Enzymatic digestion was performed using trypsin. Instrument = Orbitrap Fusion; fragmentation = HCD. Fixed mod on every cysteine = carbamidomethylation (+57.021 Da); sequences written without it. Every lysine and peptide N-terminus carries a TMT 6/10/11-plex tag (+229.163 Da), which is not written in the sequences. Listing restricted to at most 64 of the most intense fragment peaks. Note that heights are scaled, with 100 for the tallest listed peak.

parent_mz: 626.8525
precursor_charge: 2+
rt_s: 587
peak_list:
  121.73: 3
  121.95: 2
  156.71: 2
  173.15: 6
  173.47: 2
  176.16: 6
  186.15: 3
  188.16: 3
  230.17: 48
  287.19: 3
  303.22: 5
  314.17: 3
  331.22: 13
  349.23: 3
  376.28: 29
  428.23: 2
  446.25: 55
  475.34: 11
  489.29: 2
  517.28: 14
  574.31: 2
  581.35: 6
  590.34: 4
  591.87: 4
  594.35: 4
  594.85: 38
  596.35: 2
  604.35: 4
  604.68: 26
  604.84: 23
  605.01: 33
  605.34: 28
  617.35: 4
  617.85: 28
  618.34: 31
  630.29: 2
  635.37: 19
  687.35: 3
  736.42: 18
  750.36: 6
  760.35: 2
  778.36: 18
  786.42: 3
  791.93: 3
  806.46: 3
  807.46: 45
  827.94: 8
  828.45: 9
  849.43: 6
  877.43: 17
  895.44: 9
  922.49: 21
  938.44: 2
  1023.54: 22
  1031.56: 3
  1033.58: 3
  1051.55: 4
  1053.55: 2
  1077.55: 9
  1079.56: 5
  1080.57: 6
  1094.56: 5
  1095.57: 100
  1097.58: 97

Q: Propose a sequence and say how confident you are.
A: TDATCVK
Est. probability: 0.99

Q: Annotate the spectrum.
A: 376.28 y1, 475.34 y2, 635.37 y3, 736.42 y4, 807.46 y5, 922.49 y6, 331.22 b1, 446.25 b2, 517.28 b3, 778.36 b5, 877.43 b6, 428.23 b2-H2O, 760.35 b5-H2O, 303.22 a1, 489.29 a3, 750.36 a5, 849.43 a6, 617.85 precursor-H2O++, 230.17 whole tag